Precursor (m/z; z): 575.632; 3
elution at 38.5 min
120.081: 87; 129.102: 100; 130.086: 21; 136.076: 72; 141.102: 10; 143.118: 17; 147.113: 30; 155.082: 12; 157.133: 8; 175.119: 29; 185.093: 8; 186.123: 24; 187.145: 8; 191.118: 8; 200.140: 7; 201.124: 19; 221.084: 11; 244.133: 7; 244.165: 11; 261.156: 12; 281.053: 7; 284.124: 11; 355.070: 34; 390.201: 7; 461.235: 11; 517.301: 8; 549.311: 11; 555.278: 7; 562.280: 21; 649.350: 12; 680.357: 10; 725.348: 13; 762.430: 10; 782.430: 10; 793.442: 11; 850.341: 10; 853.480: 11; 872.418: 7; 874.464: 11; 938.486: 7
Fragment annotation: y1 +K at 147.11, y2 +N at 261.16, y3 +E at 390.20, y4 +A at 461.24, y5 +T at 562.28, y6 +Y at 725.35, y7 +F at 872.42, b8 at 782.43, b9 +A at 853.48, y1-18 at 129.10, y1-17 at 130.09, y2-17 at 244.13, y10-18^2+ at 555.28, int PG at 155.08, int PGE at 284.12, imm. F at 120.08, imm. Y at 136.08
Top candidate: VKPGESALAFYTAENK (confident)
PTMs: none; Formula: C78H121N19O25; Explained intensity: 60%; Bond coverage: 8 of 15; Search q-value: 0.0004; Protein: Cytochrome c oxidase assembly protein COX11, mitochondrial (COX11, Q8GWR0); Location: 177-192; Organism: Arabidopsis thaliana; Residues whose order the peaks leave open: V1-L8

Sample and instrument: Source species: Arabidopsis thaliana. The digesting enzyme was trypsin. Instrument: Orbitrap Exploris 480, HCD.